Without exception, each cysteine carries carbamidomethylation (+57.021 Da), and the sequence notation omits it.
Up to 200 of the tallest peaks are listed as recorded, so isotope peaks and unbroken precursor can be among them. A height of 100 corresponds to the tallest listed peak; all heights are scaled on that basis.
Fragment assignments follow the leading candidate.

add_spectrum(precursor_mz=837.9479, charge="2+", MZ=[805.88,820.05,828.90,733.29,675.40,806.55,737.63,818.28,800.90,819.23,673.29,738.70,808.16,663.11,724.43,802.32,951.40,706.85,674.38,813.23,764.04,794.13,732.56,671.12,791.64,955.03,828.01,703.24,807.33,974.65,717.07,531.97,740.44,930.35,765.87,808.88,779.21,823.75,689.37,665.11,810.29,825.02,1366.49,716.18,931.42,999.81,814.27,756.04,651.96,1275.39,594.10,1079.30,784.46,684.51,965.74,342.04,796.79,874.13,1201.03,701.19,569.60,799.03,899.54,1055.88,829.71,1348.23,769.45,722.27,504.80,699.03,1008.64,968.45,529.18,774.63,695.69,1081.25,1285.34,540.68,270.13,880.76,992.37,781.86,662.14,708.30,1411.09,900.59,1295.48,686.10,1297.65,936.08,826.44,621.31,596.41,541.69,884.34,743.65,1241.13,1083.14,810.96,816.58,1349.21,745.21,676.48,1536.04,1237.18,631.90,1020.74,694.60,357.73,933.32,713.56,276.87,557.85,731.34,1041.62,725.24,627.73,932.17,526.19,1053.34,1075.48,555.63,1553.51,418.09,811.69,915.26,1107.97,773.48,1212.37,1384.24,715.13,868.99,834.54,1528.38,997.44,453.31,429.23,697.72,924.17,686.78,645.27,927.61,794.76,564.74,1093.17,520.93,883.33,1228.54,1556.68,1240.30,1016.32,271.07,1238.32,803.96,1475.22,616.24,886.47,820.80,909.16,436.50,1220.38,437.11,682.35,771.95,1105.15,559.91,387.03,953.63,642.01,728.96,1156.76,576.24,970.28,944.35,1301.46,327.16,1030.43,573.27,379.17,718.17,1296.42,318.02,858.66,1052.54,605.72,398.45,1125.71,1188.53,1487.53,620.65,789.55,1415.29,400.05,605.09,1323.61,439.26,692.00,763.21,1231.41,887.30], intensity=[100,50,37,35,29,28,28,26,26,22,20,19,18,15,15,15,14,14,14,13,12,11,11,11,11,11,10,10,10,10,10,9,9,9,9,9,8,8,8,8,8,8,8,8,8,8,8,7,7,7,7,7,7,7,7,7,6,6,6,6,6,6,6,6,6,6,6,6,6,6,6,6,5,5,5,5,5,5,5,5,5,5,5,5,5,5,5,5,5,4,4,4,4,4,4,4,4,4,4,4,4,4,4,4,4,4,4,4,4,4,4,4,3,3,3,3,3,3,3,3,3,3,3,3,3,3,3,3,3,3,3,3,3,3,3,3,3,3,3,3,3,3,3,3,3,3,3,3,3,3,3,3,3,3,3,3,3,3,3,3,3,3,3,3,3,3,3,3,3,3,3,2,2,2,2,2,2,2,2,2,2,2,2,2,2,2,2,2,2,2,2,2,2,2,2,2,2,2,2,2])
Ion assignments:
precursor-H2O^2	828.90
b(8)	724.43
y(8)	951.40
y(13)^2	703.24
y(6)-H2O	689.37
b(10)	968.45
b(3)	270.13
b(7)	596.41
b(8) iso1	725.24
a(6)	453.31
b(4)	327.16
First choice: VVAGPGDKPM(+15.99)IGVQYK (90%)
Modifications: oxidation on M10 | Molecular formula: C75H123N19O22S | Monoisotopic mass: 1673.8811 Da | Precursor error: +0.1 ppm | Cleavages seen: 5 of 15 | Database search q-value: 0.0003 | Protein match: Heat shock protein 70 (KP509_17G068300, A0A8T2SX32) | Location: 95-110 | Protein's organism: Ceratopteris richardii | Precursor neutral mass: 1673.881 Da | Order not shown by the fragments: V1-A3, P5-D7, P9-M10, I11-K16

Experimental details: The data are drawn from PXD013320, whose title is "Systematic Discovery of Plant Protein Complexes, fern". Biological source: Ceratopteris richardii. Sample details: run type: fraction series; material: frond extract; extract: native extract, size exclusion chromatography. Proteins were cut into peptides with trypsin. Instrument used: Orbitrap Fusion. Expect fragment mass errors of up to 0.5 m/z.